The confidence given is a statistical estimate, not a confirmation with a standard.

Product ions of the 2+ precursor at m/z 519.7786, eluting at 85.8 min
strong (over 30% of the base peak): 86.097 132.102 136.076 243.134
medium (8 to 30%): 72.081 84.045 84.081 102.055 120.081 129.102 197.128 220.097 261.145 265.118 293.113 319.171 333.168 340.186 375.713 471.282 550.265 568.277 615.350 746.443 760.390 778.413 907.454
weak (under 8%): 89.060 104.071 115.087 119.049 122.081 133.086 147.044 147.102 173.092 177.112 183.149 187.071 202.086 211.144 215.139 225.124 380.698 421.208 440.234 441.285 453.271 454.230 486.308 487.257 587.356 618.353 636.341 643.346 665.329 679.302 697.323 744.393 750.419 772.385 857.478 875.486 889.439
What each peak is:
132.102,y1
261.145,y2
471.282,y4
618.353,y5
746.443,y6
875.486,y7
293.113,b2
421.208,b3
568.277,b4
665.329,b5
333.168,b5++
778.413,b6
907.454,b7
454.230,b7++
243.134,y2-H2O
453.271,y4-H2O
857.478,y7-H2O
550.265,b4-H2O
889.439,b7-H2O
265.118,a2
750.419,a6
183.149,internal PL-CO
211.144,internal PL
340.186,internal PLE
486.308,internal KFPL
487.257,internal FPLE
84.045,imm E-H2O
84.081,imm K-NH3
86.097,imm L/I
102.055,imm E
120.081,imm F
136.076,imm Y
Rank 1: YEKFPLEL, probability 99%
Monoisotopic mass: 1037.5433 Da; Precursor mass error: -0.7 ppm; Matched intensity: 76%; Backbone bonds with an ion: 7 of 7; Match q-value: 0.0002; Neutral mass: 1037.543 Da; Residues the ladder does not order: none

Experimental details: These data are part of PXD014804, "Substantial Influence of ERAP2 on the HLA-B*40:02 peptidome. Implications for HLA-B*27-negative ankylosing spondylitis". Source species: Homo sapiens. Sample conditions: strain: HMy2.C1R transfected with HLA-B*40:02; material: B lymphoblastoid cells; extract: HLA class I-bound peptides (W6/32 immunoaffinity, acid elution). Sample preparation did not include digestion with a protease. The spectra come from Q Exactive, and fragmentation was by HCD.